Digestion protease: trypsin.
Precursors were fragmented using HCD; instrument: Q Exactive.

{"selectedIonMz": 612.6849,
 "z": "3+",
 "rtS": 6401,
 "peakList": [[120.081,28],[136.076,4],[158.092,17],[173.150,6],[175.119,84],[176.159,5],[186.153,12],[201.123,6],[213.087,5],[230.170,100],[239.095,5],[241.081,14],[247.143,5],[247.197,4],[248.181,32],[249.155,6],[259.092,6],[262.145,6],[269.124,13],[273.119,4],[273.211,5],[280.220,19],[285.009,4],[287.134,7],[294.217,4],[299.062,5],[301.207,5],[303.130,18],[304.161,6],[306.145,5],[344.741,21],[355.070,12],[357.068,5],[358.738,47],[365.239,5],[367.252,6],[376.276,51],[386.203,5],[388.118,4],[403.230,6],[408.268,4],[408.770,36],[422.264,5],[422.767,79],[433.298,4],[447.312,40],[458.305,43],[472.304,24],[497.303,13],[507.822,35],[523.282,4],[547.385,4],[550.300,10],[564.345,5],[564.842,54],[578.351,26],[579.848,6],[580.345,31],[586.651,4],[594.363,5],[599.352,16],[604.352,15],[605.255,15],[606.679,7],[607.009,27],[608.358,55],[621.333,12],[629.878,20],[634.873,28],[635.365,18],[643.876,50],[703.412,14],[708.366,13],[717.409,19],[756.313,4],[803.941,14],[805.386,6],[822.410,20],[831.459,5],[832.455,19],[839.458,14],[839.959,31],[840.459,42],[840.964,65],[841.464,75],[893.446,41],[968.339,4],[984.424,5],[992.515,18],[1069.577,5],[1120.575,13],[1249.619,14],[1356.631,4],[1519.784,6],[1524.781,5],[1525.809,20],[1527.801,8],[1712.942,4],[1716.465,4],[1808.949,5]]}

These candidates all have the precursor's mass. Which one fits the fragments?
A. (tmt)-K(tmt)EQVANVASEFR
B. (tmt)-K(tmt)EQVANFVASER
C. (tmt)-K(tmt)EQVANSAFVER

The answer is (tmt)-K(tmt)EQVANSAFVER, option C. For the b and y ions, the match counts are 14 for A, 15 for B and 21 for C.

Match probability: 0.99
Labelled peaks:
120.081 imm F
158.092 y1-NH3
175.119 y1
230.170 intact tag
247.143 FV internal
273.119 ANS internal
287.134 y2-NH3
294.217 b1 2+
304.161 y2
306.145 SAF internal
358.738 b2 2+
386.203 y3-NH3
403.230 y3
422.767 b3 2+
472.304 b4 2+
507.822 b5 2+
550.300 y4
564.842 b6 2+
599.352 b7-H2O 2+
606.679 precursor-H2O 3+
607.009 precursor-NH3 3+
608.358 b7 2+
621.333 y5
634.873 b8-H2O 2+
635.365 b8-NH3 2+
643.876 b8 2+
708.366 y6
717.409 b9 2+
805.386 y7-NH3
822.410 y7
831.459 b11 2+
893.446 y8
992.515 y9
1120.575 y10
1249.619 y11